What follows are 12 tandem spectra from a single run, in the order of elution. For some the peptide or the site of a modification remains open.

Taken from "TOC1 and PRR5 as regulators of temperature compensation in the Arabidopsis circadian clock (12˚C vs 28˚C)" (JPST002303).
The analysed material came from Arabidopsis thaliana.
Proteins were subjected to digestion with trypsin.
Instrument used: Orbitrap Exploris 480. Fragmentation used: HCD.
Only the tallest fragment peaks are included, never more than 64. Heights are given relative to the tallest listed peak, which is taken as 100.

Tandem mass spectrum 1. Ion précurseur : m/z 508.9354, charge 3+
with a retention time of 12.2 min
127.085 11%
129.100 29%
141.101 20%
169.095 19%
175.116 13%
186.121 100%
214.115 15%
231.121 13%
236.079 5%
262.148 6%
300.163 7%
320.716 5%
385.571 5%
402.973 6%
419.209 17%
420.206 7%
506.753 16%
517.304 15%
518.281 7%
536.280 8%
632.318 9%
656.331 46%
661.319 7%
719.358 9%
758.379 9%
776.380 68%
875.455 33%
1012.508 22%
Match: NVGGGKHVGSDLTQR
Posterior probability: 0.99
Other possibilities: none
Assignments:
127.085 11% (unassigned)
129.100 29% (unassigned)
141.101 20% (unassigned)
169.095 19% (unassigned)
175.116 13% (y1)
186.121 100% (a2)
214.115 15% (b2)
231.121 13% (unassigned)
236.079 5% (unassigned)
262.148 6% (unassigned)
300.163 7% (internal GGGK)
320.716 5% (unassigned)
385.571 5% (unassigned)
402.973 6% (unassigned)
419.209 17% (unassigned)
420.206 7% (unassigned)
506.753 16% (y9^2)
517.304 15% (y4)
518.281 7% (unassigned)
536.280 8% (unassigned)
632.318 9% (b7-18)
656.331 46% (y13^2)
661.319 7% (unassigned)
719.358 9% (y6)
758.379 9% (y7-18)
776.380 68% (y7)
875.455 33% (y8)
1012.508 22% (y9)

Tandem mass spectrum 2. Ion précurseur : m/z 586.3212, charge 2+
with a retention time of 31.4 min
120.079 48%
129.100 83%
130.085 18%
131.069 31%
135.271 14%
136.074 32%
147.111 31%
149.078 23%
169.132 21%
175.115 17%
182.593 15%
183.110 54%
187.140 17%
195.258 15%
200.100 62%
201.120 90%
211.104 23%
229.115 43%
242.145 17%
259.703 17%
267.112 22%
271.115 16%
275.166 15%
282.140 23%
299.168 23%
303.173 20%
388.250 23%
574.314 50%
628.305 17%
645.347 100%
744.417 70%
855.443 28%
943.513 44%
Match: EVAQVAGELQK
Posterior probability: 0.99
Other possibilities: none
Assignments:
120.079 48% (unassigned)
129.100 83% (y1-18)
130.085 18% (y1-17)
131.069 31% (unassigned)
135.271 14% (unassigned)
136.074 32% (unassigned)
147.111 31% (y1)
149.078 23% (unassigned)
169.132 21% (unassigned)
175.115 17% (unassigned)
182.593 15% (unassigned)
183.110 54% (unassigned)
187.140 17% (unassigned)
195.258 15% (unassigned)
200.100 62% (internal AQ)
201.120 90% (a2)
211.104 23% (b2-18)
229.115 43% (b2)
242.145 17% (internal LQ)
259.703 17% (unassigned)
267.112 22% (unassigned)
271.115 16% (unassigned)
275.166 15% (y2)
282.140 23% (b3-18)
299.168 23% (internal VAQ)
303.173 20% (unassigned)
388.250 23% (y3)
574.314 50% (y5)
628.305 17% (unassigned)
645.347 100% (y6)
744.417 70% (y7)
855.443 28% (y8-17)
943.513 44% (y9)

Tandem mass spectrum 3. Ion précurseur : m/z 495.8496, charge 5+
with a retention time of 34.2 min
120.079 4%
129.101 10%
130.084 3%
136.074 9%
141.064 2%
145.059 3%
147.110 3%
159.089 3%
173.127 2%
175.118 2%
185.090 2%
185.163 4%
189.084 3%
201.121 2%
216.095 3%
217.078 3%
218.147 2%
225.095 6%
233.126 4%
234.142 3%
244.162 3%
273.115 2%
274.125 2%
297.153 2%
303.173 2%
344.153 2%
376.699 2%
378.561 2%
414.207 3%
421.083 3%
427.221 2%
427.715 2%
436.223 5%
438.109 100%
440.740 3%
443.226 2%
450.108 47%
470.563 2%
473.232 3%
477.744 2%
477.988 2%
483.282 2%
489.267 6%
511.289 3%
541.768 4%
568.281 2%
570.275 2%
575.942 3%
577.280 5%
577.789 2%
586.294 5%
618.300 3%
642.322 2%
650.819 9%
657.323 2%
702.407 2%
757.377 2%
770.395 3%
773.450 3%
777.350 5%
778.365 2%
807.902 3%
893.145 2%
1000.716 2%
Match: SGQPYTVQTNVFAHGKGDREQR
Posterior probability: 0.90
Other possibilities: none
Assignments:
120.079 4% (F immonium)
129.101 10% (unassigned)
130.084 3% (unassigned)
136.074 9% (Y immonium)
141.064 2% (unassigned)
145.059 3% (b2)
147.110 3% (unassigned)
159.089 3% (unassigned)
173.127 2% (unassigned)
175.118 2% (y1)
185.090 2% (unassigned)
185.163 4% (unassigned)
189.084 3% (unassigned)
201.121 2% (unassigned)
216.095 3% (unassigned)
217.078 3% (unassigned)
218.147 2% (unassigned)
225.095 6% (unassigned)
233.126 4% (unassigned)
234.142 3% (unassigned)
244.162 3% (unassigned)
273.115 2% (b3)
274.125 2% (unassigned)
297.153 2% (unassigned)
303.173 2% (y2)
344.153 2% (unassigned)
376.699 2% (unassigned)
378.561 2% (unassigned)
414.207 3% (y3-18)
421.083 3% (unassigned)
427.221 2% (unassigned)
427.715 2% (unassigned)
436.223 5% (unassigned)
438.109 100% (unassigned)
440.740 3% (unassigned)
443.226 2% (unassigned)
450.108 47% (unassigned)
470.563 2% (unassigned)
473.232 3% (unassigned)
477.744 2% (unassigned)
477.988 2% (unassigned)
483.282 2% (unassigned)
489.267 6% (unassigned)
511.289 3% (unassigned)
541.768 4% (y9^2)
568.281 2% (y10-18^2)
570.275 2% (unassigned)
575.942 3% (unassigned)
577.280 5% (y10^2)
577.789 2% (unassigned)
586.294 5% (unassigned)
618.300 3% (unassigned)
642.322 2% (unassigned)
650.819 9% (y11^2)
657.323 2% (unassigned)
702.407 2% (unassigned)
757.377 2% (y13^2)
770.395 3% (unassigned)
773.450 3% (unassigned)
777.350 5% (unassigned)
778.365 2% (unassigned)
807.902 3% (y14^2)
893.145 2% (unassigned)
1000.716 2% (unassigned)

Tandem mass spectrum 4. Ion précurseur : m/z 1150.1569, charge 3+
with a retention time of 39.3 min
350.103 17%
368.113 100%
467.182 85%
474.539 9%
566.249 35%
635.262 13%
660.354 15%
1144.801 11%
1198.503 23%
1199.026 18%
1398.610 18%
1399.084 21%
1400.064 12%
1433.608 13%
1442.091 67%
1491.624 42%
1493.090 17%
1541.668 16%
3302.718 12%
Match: DDHVVSGNGGDAQSSC[Carbamidomethyl]TRPEMEGESADVEVSAR
Posterior probability: 0.60
Other possibilities: none
Assignments:
350.103 17% (b3-18)
368.113 100% (b3)
467.182 85% (b4)
474.539 9% (unassigned)
566.249 35% (b5)
635.262 13% (unassigned)
660.354 15% (y6)
1144.801 11% (unassigned)
1198.503 23% (y22^2)
1199.026 18% (unassigned)
1398.610 18% (unassigned)
1399.084 21% (unassigned)
1400.064 12% (unassigned)
1433.608 13% (unassigned)
1442.091 67% (y28^2)
1491.624 42% (y29^2)
1493.090 17% (unassigned)
1541.668 16% (unassigned)
3302.718 12% (unassigned)

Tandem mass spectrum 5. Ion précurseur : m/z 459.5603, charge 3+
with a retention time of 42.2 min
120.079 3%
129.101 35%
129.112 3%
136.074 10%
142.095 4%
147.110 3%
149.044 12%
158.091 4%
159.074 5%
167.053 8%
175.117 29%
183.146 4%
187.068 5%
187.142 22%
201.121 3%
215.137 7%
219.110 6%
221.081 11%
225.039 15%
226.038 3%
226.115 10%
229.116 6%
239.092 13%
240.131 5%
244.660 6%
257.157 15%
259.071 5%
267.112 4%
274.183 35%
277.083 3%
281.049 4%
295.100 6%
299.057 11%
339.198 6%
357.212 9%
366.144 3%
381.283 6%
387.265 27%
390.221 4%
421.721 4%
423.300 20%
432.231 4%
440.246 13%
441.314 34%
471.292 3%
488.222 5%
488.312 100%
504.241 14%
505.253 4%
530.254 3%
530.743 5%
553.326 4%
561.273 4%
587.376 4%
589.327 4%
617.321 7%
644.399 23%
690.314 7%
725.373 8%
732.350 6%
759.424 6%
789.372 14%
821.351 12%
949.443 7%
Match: IDAQKMEEWAR
Posterior probability: 0.90
Other possibilities: none
Assignments:
120.079 3% (unassigned)
129.101 35% (unassigned)
129.112 3% (R immonium)
136.074 10% (unassigned)
142.095 4% (unassigned)
147.110 3% (unassigned)
149.044 12% (unassigned)
158.091 4% (y1-17)
159.074 5% (unassigned)
167.053 8% (unassigned)
175.117 29% (y1)
183.146 4% (unassigned)
187.068 5% (unassigned)
187.142 22% (unassigned)
201.121 3% (a2)
215.137 7% (unassigned)
219.110 6% (unassigned)
221.081 11% (unassigned)
225.039 15% (unassigned)
226.038 3% (unassigned)
226.115 10% (unassigned)
229.116 6% (b2)
239.092 13% (unassigned)
240.131 5% (unassigned)
244.660 6% (unassigned)
257.157 15% (unassigned)
259.071 5% (unassigned)
267.112 4% (unassigned)
274.183 35% (unassigned)
277.083 3% (unassigned)
281.049 4% (unassigned)
295.100 6% (unassigned)
299.057 11% (unassigned)
339.198 6% (unassigned)
357.212 9% (unassigned)
366.144 3% (unassigned)
381.283 6% (unassigned)
387.265 27% (unassigned)
390.221 4% (unassigned)
421.721 4% (unassigned)
423.300 20% (unassigned)
432.231 4% (y3)
440.246 13% (unassigned)
441.314 34% (unassigned)
471.292 3% (unassigned)
488.222 5% (unassigned)
488.312 100% (unassigned)
504.241 14% (unassigned)
505.253 4% (unassigned)
530.254 3% (y8-18^2)
530.743 5% (y8-17^2)
553.326 4% (unassigned)
561.273 4% (y4)
587.376 4% (unassigned)
589.327 4% (unassigned)
617.321 7% (unassigned)
644.399 23% (unassigned)
690.314 7% (y5)
725.373 8% (unassigned)
732.350 6% (unassigned)
759.424 6% (unassigned)
789.372 14% (unassigned)
821.351 12% (y6)
949.443 7% (y7)
Looks chimeric with: KVEM[Oxidation]LDGVTIVR (3+, m/z 459.26): y2 274.183, y3 387.265, y4 488.312, b4 504.241, y6 644.399, b6 732.350, y7 759.424, b7 789.372

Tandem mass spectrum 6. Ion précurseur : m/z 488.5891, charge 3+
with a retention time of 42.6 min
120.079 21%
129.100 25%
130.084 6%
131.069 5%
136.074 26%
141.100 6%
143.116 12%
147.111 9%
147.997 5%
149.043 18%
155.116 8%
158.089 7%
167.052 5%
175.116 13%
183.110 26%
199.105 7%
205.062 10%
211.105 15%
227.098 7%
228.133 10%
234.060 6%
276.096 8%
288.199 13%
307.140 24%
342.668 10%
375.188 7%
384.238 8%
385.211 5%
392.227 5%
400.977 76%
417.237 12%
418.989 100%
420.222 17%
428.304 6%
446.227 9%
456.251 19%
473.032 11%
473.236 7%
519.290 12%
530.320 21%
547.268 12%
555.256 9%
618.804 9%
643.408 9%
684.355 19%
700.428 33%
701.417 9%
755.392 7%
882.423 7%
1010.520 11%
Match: LNPEKDTFVLC[Carbamidomethyl]K
Posterior probability: 0.99
Other possibilities: none
Assignments:
120.079 21% (F immonium)
129.100 25% (y1-18)
130.084 6% (y1-17)
131.069 5% (unassigned)
136.074 26% (unassigned)
141.100 6% (unassigned)
143.116 12% (unassigned)
147.111 9% (y1)
147.997 5% (unassigned)
149.043 18% (unassigned)
155.116 8% (unassigned)
158.089 7% (unassigned)
167.052 5% (unassigned)
175.116 13% (unassigned)
183.110 26% (unassigned)
199.105 7% (unassigned)
205.062 10% (unassigned)
211.105 15% (b2-17)
227.098 7% (unassigned)
228.133 10% (b2)
234.060 6% (unassigned)
276.096 8% (unassigned)
288.199 13% (unassigned)
307.140 24% (y2)
342.668 10% (unassigned)
375.188 7% (unassigned)
384.238 8% (unassigned)
385.211 5% (unassigned)
392.227 5% (unassigned)
400.977 76% (unassigned)
417.237 12% (unassigned)
418.989 100% (unassigned)
420.222 17% (y3)
428.304 6% (unassigned)
446.227 9% (unassigned)
456.251 19% (unassigned)
473.032 11% (unassigned)
473.236 7% (b8^2)
519.290 12% (y4)
530.320 21% (unassigned)
547.268 12% (unassigned)
555.256 9% (unassigned)
618.804 9% (y10^2)
643.408 9% (unassigned)
684.355 19% (unassigned)
700.428 33% (unassigned)
701.417 9% (unassigned)
755.392 7% (unassigned)
882.423 7% (y7)
1010.520 11% (y8)

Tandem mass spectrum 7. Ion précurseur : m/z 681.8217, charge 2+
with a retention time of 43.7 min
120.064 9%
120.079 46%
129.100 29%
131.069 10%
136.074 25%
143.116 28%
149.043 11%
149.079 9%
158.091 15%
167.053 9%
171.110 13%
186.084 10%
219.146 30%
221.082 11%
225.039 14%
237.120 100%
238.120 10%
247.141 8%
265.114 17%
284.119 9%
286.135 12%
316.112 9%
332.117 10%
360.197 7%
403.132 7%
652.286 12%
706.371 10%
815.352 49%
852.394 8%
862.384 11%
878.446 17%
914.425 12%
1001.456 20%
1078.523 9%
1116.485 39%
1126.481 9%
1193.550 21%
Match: VFDSVYYENAR
Posterior probability: 0.90
Other possibilities: none
Assignments:
120.064 9% (unassigned)
120.079 46% (F immonium)
129.100 29% (unassigned)
131.069 10% (unassigned)
136.074 25% (Y immonium)
143.116 28% (unassigned)
149.043 11% (unassigned)
149.079 9% (unassigned)
158.091 15% (y1-17)
167.053 9% (unassigned)
171.110 13% (unassigned)
186.084 10% (unassigned)
219.146 30% (a2)
221.082 11% (unassigned)
225.039 14% (unassigned)
237.120 100% (unassigned)
238.120 10% (unassigned)
247.141 8% (b2)
265.114 17% (unassigned)
284.119 9% (unassigned)
286.135 12% (unassigned)
316.112 9% (unassigned)
332.117 10% (unassigned)
360.197 7% (y3)
403.132 7% (unassigned)
652.286 12% (unassigned)
706.371 10% (unassigned)
815.352 49% (y6)
852.394 8% (unassigned)
862.384 11% (unassigned)
878.446 17% (unassigned)
914.425 12% (y7)
1001.456 20% (y8)
1078.523 9% (unassigned)
1116.485 39% (y9)
1126.481 9% (unassigned)
1193.550 21% (unassigned)

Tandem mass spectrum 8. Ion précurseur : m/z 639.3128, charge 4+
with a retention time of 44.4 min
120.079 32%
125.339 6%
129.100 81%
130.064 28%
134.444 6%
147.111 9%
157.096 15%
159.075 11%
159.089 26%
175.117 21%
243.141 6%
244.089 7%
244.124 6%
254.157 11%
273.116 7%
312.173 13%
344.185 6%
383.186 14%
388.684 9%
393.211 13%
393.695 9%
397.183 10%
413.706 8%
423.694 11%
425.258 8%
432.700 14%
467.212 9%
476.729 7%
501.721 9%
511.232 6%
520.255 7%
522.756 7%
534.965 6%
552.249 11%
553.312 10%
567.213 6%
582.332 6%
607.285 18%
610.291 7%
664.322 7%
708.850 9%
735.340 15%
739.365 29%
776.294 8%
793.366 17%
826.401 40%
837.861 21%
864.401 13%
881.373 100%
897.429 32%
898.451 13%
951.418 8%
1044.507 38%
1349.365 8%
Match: RPHESWASSTTGGGVFASGEQIHR
Posterior probability: 0.90
Other possibilities: none
Assignments:
120.079 32% (F immonium)
125.339 6% (unassigned)
129.100 81% (unassigned)
130.064 28% (unassigned)
134.444 6% (unassigned)
147.111 9% (unassigned)
157.096 15% (unassigned)
159.075 11% (unassigned)
159.089 26% (W immonium)
175.117 21% (y1)
243.141 6% (unassigned)
244.089 7% (unassigned)
244.124 6% (unassigned)
254.157 11% (b2)
273.116 7% (internal TGGG)
312.173 13% (y2)
344.185 6% (unassigned)
383.186 14% (unassigned)
388.684 9% (unassigned)
393.211 13% (unassigned)
393.695 9% (unassigned)
397.183 10% (b6^2)
413.706 8% (y7^2)
423.694 11% (b7-18^2)
425.258 8% (y3)
432.700 14% (b7^2)
467.212 9% (b8-18^2)
476.729 7% (unassigned)
501.721 9% (unassigned)
511.232 6% (unassigned)
520.255 7% (b4)
522.756 7% (y9^2)
534.965 6% (unassigned)
552.249 11% (unassigned)
553.312 10% (y4)
567.213 6% (unassigned)
582.332 6% (unassigned)
607.285 18% (b5)
610.291 7% (unassigned)
664.322 7% (unassigned)
708.850 9% (unassigned)
735.340 15% (unassigned)
739.365 29% (unassigned)
776.294 8% (unassigned)
793.366 17% (b6)
826.401 40% (y7)
837.861 21% (unassigned)
864.401 13% (b7)
881.373 100% (unassigned)
897.429 32% (unassigned)
898.451 13% (unassigned)
951.418 8% (unassigned)
1044.507 38% (y9)
1349.365 8% (unassigned)

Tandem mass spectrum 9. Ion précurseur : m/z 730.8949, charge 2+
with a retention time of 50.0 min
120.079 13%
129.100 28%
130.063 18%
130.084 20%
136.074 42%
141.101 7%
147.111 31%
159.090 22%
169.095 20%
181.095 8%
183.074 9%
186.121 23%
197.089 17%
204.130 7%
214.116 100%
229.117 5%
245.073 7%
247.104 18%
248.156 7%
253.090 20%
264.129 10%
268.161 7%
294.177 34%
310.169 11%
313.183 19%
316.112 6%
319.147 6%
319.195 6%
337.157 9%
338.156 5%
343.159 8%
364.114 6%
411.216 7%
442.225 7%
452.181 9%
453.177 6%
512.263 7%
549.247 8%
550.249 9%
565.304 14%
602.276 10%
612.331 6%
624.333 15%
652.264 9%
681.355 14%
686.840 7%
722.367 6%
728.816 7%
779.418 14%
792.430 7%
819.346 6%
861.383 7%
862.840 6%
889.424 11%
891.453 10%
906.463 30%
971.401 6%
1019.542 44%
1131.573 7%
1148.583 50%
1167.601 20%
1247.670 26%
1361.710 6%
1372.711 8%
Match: VNVELNNIRDFK
Posterior probability: 0.99
Other possibilities: none
Assignments:
120.079 13% (F immonium)
129.100 28% (y1-18)
130.063 18% (unassigned)
130.084 20% (y1-17)
136.074 42% (unassigned)
141.101 7% (unassigned)
147.111 31% (y1)
159.090 22% (unassigned)
169.095 20% (unassigned)
181.095 8% (unassigned)
183.074 9% (unassigned)
186.121 23% (a2)
197.089 17% (b2-17)
204.130 7% (unassigned)
214.116 100% (b2)
229.117 5% (internal VE)
245.073 7% (unassigned)
247.104 18% (unassigned)
248.156 7% (unassigned)
253.090 20% (unassigned)
264.129 10% (unassigned)
268.161 7% (unassigned)
294.177 34% (y2)
310.169 11% (unassigned)
313.183 19% (b3)
316.112 6% (unassigned)
319.147 6% (unassigned)
319.195 6% (unassigned)
337.157 9% (unassigned)
338.156 5% (unassigned)
343.159 8% (internal NVE)
364.114 6% (unassigned)
411.216 7% (unassigned)
442.225 7% (b4)
452.181 9% (unassigned)
453.177 6% (unassigned)
512.263 7% (unassigned)
549.247 8% (unassigned)
550.249 9% (unassigned)
565.304 14% (y4)
602.276 10% (unassigned)
612.331 6% (unassigned)
624.333 15% (y10^2)
652.264 9% (unassigned)
681.355 14% (y11^2)
686.840 7% (unassigned)
722.367 6% (precursor-17^2)
728.816 7% (unassigned)
779.418 14% (unassigned)
792.430 7% (y6)
819.346 6% (unassigned)
861.383 7% (unassigned)
862.840 6% (unassigned)
889.424 11% (unassigned)
891.453 10% (unassigned)
906.463 30% (y7)
971.401 6% (unassigned)
1019.542 44% (y8)
1131.573 7% (y9-17)
1148.583 50% (y9)
1167.601 20% (b10)
1247.670 26% (y10)
1361.710 6% (y11)
1372.711 8% (unassigned)

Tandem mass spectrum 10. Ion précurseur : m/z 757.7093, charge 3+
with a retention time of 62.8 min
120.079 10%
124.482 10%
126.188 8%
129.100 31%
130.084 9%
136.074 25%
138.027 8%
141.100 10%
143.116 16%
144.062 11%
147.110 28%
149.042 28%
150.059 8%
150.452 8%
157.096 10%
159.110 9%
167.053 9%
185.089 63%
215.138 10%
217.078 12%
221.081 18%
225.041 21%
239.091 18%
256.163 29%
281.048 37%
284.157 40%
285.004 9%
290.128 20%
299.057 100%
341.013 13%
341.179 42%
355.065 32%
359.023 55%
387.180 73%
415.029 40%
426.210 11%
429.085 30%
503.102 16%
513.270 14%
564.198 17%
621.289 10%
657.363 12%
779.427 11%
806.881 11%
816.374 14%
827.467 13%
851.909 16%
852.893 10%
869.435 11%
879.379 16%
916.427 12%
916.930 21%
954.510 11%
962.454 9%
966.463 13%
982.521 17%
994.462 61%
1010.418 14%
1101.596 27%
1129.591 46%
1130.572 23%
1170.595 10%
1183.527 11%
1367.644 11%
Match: [Acetyl]-AAVGVEARPPVTAMEETC[Carbamidomethyl]NVK
Posterior probability: 0.90
Other possibilities: none
Assignments:
120.079 10% (unassigned)
124.482 10% (unassigned)
126.188 8% (unassigned)
129.100 31% (y1-18)
130.084 9% (y1-17)
136.074 25% (unassigned)
138.027 8% (unassigned)
141.100 10% (unassigned)
143.116 16% (unassigned)
144.062 11% (unassigned)
147.110 28% (y1)
149.042 28% (unassigned)
150.059 8% (unassigned)
150.452 8% (unassigned)
157.096 10% (a2)
159.110 9% (unassigned)
167.053 9% (unassigned)
185.089 63% (b2)
215.138 10% (unassigned)
217.078 12% (unassigned)
221.081 18% (unassigned)
225.041 21% (unassigned)
239.091 18% (unassigned)
256.163 29% (a3)
281.048 37% (unassigned)
284.157 40% (b3)
285.004 9% (unassigned)
290.128 20% (unassigned)
299.057 100% (unassigned)
341.013 13% (unassigned)
341.179 42% (b4)
355.065 32% (unassigned)
359.023 55% (unassigned)
387.180 73% (unassigned)
415.029 40% (unassigned)
426.210 11% (unassigned)
429.085 30% (unassigned)
503.102 16% (unassigned)
513.270 14% (unassigned)
564.198 17% (unassigned)
621.289 10% (unassigned)
657.363 12% (unassigned)
779.427 11% (unassigned)
806.881 11% (unassigned)
816.374 14% (unassigned)
827.467 13% (unassigned)
851.909 16% (y15^2)
852.893 10% (unassigned)
869.435 11% (unassigned)
879.379 16% (y7)
916.427 12% (y16^2)
916.930 21% (y16^2 iso1)
954.510 11% (unassigned)
962.454 9% (unassigned)
966.463 13% (unassigned)
982.521 17% (unassigned)
994.462 61% (unassigned)
1010.418 14% (y8)
1101.596 27% (unassigned)
1129.591 46% (unassigned)
1130.572 23% (unassigned)
1170.595 10% (unassigned)
1183.527 11% (unassigned)
1367.644 11% (unassigned)

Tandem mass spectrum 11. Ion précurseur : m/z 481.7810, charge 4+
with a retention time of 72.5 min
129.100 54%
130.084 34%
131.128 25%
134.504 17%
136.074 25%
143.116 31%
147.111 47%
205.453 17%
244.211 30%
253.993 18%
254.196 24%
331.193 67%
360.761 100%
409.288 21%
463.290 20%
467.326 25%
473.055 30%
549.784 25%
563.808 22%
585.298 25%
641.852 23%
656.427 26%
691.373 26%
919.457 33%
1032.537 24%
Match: VALRNDSYVLHLVLPSK
Posterior probability: 0.90
Other possibilities: none
Assignments:
129.100 54% (y1-18)
130.084 34% (y1-17)
131.128 25% (unassigned)
134.504 17% (unassigned)
136.074 25% (Y immonium)
143.116 31% (a2)
147.111 47% (y1)
205.453 17% (unassigned)
244.211 30% (unassigned)
253.993 18% (unassigned)
254.196 24% (unassigned)
331.193 67% (y3)
360.761 100% (unassigned)
409.288 21% (unassigned)
463.290 20% (unassigned)
467.326 25% (unassigned)
473.055 30% (unassigned)
549.784 25% (unassigned)
563.808 22% (unassigned)
585.298 25% (unassigned)
641.852 23% (unassigned)
656.427 26% (y6)
691.373 26% (b12^2)
919.457 33% (b8)
1032.537 24% (unassigned)

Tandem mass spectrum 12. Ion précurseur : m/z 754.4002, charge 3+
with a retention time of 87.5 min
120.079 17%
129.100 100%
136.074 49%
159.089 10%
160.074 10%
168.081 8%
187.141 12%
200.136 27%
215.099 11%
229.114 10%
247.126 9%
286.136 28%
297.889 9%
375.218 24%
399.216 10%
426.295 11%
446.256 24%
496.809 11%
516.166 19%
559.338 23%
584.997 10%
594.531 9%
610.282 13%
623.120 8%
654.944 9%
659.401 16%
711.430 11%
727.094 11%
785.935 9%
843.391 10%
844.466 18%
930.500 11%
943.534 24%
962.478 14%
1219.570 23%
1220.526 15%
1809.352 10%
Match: TKDLGGTSTTQEVVDAVIAKLD
Posterior probability: 0.90
Other possibilities: none
Assignments:
120.079 17% (unassigned)
129.100 100% (unassigned)
136.074 49% (unassigned)
159.089 10% (unassigned)
160.074 10% (unassigned)
168.081 8% (unassigned)
187.141 12% (unassigned)
200.136 27% (unassigned)
215.099 11% (unassigned)
229.114 10% (y2-18)
247.126 9% (y2)
286.136 28% (internal DLG)
297.889 9% (unassigned)
375.218 24% (y3)
399.216 10% (internal DAVI)
426.295 11% (unassigned)
446.256 24% (y4)
496.809 11% (unassigned)
516.166 19% (unassigned)
559.338 23% (y5)
584.997 10% (unassigned)
594.531 9% (unassigned)
610.282 13% (b12^2)
623.120 8% (unassigned)
654.944 9% (unassigned)
659.401 16% (unassigned)
711.430 11% (y7-18)
727.094 11% (unassigned)
785.935 9% (unassigned)
843.391 10% (b17-17^2)
844.466 18% (y8)
930.500 11% (unassigned)
943.534 24% (y9)
962.478 14% (b10)
1219.570 23% (b12)
1220.526 15% (unassigned)
1809.352 10% (unassigned)